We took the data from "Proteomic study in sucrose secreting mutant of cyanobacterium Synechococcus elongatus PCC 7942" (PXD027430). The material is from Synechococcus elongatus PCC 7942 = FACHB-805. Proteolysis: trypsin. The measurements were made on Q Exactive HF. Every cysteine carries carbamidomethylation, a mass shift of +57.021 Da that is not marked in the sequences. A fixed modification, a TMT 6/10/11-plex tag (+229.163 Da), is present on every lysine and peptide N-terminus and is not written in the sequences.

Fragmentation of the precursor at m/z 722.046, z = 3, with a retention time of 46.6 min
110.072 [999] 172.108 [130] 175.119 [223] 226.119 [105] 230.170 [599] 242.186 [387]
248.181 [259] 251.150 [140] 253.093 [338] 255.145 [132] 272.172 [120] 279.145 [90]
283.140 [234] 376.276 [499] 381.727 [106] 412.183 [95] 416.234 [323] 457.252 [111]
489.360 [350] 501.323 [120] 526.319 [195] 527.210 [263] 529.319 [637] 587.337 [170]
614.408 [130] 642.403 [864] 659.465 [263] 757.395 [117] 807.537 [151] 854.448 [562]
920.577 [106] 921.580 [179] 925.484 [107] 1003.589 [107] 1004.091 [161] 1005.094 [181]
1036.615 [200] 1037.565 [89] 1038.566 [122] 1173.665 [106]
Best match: GEIIPGQEDAAPSNVGQPR (0.99)
Modified residues: only the fixed ones
Chemical formula: C89[13C]4H151N26[15N]O32
Matched intensity: 46%
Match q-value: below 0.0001
Protein match: Small ribosomal subunit protein uS3 (rpsC, Q31L13)
Organism: Synechococcus elongatus
Fragment matches: 175.119 [y1]; 230.170 [intact tag]; 255.145 [y2-NH3]; 272.172 [y2]; 283.140 [internal PGQ]; 412.183 [internal PGQE]; 416.234 [b2]; 457.252 [y4]; 501.323 [a3]; 527.210 [internal PGQED]; 529.319 [b3]; 614.408 [a4]; 642.403 [b4]; 757.395 [y7]; 854.448 [y8]; 925.484 [y9]